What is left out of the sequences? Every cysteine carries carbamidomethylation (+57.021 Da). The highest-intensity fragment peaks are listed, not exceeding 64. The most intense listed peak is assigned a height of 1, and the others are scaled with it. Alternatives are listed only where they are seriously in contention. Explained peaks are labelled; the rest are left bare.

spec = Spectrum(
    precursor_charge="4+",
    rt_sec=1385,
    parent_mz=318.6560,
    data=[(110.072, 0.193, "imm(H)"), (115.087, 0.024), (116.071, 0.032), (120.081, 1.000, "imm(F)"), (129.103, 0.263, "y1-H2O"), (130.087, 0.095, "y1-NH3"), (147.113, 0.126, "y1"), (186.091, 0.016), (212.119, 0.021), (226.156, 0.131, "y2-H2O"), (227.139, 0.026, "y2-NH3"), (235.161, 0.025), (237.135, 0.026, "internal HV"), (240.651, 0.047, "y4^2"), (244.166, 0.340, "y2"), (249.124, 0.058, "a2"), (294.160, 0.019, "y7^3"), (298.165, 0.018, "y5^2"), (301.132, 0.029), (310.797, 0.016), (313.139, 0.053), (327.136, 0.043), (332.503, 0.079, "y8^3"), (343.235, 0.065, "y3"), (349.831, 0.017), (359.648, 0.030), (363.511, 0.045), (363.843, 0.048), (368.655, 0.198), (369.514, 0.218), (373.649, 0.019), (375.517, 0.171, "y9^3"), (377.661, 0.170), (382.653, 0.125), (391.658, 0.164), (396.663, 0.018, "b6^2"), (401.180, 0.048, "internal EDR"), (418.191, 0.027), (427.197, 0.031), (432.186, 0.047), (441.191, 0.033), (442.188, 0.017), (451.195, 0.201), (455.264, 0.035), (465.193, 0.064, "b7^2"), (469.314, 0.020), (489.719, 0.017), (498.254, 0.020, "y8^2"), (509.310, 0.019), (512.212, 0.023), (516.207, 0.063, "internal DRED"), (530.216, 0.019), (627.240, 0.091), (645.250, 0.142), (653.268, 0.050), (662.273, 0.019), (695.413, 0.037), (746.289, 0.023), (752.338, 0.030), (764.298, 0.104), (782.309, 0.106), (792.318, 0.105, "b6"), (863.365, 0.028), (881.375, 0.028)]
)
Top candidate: FEDREDHVPK
Probability correct: 0.99
PTMs: none
Molecular formula: C55H82N16O19
Protein: Cyclin-J-like protein (CCNJL, Q8IV13)
Protein positions: 144-153
Protein's organism: Homo sapiens
Measured neutral mass: 1270.595 Da

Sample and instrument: Organism(s): Homo sapiens. Digested with trypsin. The method of fragmentation was HCD.